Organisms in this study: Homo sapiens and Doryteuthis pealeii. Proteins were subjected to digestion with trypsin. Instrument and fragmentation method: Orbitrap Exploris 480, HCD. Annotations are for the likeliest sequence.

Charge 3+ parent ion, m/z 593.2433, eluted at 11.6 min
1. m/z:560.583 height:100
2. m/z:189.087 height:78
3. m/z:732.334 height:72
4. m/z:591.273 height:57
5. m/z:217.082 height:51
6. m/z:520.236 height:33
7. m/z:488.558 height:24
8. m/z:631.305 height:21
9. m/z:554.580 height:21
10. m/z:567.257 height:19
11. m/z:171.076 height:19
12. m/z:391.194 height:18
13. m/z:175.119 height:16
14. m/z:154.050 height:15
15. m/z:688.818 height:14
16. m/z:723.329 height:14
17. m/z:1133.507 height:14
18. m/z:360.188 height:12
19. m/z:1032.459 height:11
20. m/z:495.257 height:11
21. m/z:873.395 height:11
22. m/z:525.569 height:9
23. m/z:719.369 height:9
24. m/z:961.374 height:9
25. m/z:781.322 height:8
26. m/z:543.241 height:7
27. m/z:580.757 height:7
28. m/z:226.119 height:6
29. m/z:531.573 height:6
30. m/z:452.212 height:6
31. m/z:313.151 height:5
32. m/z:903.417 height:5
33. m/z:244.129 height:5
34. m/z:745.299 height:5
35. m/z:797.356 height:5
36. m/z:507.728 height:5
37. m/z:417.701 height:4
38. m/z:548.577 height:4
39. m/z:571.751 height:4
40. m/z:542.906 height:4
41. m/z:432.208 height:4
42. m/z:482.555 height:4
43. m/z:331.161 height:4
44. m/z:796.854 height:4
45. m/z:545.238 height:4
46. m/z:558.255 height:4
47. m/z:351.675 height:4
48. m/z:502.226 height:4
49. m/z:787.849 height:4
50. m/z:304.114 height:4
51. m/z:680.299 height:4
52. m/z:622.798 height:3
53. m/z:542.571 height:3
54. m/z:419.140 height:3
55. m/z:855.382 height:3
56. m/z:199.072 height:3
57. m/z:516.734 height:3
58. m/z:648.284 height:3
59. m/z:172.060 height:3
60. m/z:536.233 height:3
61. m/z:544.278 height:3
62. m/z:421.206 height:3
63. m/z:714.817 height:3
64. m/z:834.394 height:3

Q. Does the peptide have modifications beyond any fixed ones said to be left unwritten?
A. Yep: phosphorylation on S8.

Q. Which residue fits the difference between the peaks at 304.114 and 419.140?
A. The residue mass of aspartate (D) is 115.027, which matches the gap of 115.026.

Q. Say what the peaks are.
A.
- y1, 175.12
- y3, 391.19
- y4, 520.24
- y5, 591.27
- y6, 719.37
- y6^2+, 360.19
- y7, 834.39
- y7^2+, 417.70
- y11^2+, 680.30
- y13^2+, 781.32
- b2, 217.08
- b3, 304.11
- b4, 419.14
- b6, 648.28
- y4-H2O, 502.23
- y6-NH3^2+, 351.68
- y8-H3PO4, 903.42
- y8-H3PO4^2+, 452.21
- y9-H3PO4, 1032.46
- y9-H3PO4^2+, 516.73
- y10-H3PO4, 1133.51
- y10-H3PO4^2+, 567.26
- y11-H3PO4^2+, 631.31
- y12-H3PO4^2+, 688.82
- y13-H3PO4^2+, 732.33
- y14-H3PO4^2+, 796.85
- b2-H2O, 199.07
- b9-H3PO4, 961.37
- b10-H3PO4^2+, 545.24
- b11-H3PO4^2+, 580.76
- a2, 189.09
- p-H3PO4^3+, 560.58
- int. DK, 244.13
- int. SDK-H2O, 313.15
- int. SDK, 331.16
- int. SDKT, 432.21
- y14-H3PO4^2+ isotope, 797.36

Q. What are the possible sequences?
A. SESDKTES(+79.97)DKAESER
Estimated confidence: almost certain